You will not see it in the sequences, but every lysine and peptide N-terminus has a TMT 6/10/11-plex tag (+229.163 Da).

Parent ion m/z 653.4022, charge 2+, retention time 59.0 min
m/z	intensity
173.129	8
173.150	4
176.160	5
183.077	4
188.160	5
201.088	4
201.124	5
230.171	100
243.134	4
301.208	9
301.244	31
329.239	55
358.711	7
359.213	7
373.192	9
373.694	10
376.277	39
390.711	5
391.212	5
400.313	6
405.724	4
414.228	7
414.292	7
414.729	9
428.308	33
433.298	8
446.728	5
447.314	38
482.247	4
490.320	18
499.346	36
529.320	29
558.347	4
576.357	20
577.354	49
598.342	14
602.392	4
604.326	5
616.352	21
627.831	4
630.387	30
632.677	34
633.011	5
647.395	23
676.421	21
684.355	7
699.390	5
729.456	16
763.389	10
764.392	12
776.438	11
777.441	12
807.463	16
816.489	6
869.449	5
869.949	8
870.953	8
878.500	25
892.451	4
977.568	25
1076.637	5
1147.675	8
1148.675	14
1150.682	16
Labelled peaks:
376.277	y1 +K
433.298	y2 +G
490.320	y3 +G
577.354	y4 +S
676.421	y5 +V
807.463	y6 +M
878.500	y7 +A
977.568	y8 +V
329.239	b1 +V
428.308	b2 +V
499.346	b3 +A
630.387	b4 +M
729.456	b5 +V
816.489	b6 +S
301.244	a1
400.313	a2
602.392	a4
230.171	cleaved tag
Peptide candidates:
* VVAMVSGGK	high, 99%
Mods: only the fixed ones
Formula: C52[13C]8H106N12[15N]2O15S
Calculated mass: 1304.7892 Da
Protein match: Diphthine--ammonia ligase (Dph6, Q8MRI4)
Protein positions: 3-11
Taxon: Drosophila melanogaster

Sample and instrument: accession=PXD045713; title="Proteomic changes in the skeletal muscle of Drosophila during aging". Taxonomy: Drosophila melanogaster. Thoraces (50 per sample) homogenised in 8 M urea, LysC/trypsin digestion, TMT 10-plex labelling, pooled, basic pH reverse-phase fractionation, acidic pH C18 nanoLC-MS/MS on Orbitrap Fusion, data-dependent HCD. Sample details: run type: fraction series; strain: w1118; material: thorax (skeletal muscle), male; mixed conditions: age 1 week and 8 weeks; fraction: 13. Enzyme used for proteolysis: trypsin. Recorded with HCD fragmentation (instrument: Orbitrap Fusion).